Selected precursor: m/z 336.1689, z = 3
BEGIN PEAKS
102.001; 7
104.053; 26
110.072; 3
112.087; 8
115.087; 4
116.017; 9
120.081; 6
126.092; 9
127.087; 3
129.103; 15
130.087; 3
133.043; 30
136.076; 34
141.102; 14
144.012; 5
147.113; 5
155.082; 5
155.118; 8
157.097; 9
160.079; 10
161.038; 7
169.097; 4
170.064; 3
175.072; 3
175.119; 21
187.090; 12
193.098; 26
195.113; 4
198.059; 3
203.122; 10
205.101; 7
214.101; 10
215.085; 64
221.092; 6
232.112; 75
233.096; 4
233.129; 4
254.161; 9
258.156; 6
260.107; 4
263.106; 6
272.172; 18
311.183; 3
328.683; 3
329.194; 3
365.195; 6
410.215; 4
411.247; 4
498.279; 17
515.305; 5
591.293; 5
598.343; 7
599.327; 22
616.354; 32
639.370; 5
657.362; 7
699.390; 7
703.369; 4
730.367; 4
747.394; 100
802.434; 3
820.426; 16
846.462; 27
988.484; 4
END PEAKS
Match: C(cam)VMTSRPR (firm, 99%)
Molecular formula: C39H71N15O12S2
Intensity explained: 62%
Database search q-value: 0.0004
From protein: Small ribosomal subunit protein uS14m (Mrps14, Q9CR88)
Location: 91-98
Organism: Mus musculus
Order not fixed by the main ion series: S5-R6
Peak identities: 747.39 is y6, 232.11 is a2, 215.09 is int MT-H2O, 616.35 is y5, 133.04 is a1, 846.46 is y7, 104.05 is M immonium, 599.33 is y5-NH3, 175.12 is y1, 272.17 is y2, 498.28 is y4-NH3, 254.16 is y2-H2O, 112.09 is R-NH3 immonium, 205.10 is int MT-CO, 598.34 is y5-H2O, 365.20 is y6-H2O++, 258.16 is y4++, 515.31 is y4, 260.11 is b2, 233.10 is int MT, 411.25 is y3-NH3, 730.37 is y6-NH3

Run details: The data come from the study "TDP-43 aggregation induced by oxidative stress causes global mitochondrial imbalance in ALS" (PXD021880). Species: Mus musculus. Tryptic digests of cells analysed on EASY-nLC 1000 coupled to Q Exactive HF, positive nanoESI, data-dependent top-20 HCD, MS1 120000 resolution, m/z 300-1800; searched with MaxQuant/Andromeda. Proteins were digested with trypsin. MS instrument: Q Exactive HF. Processing: isotope clusters collapsed and converted to charge 1; other peaks left as measured.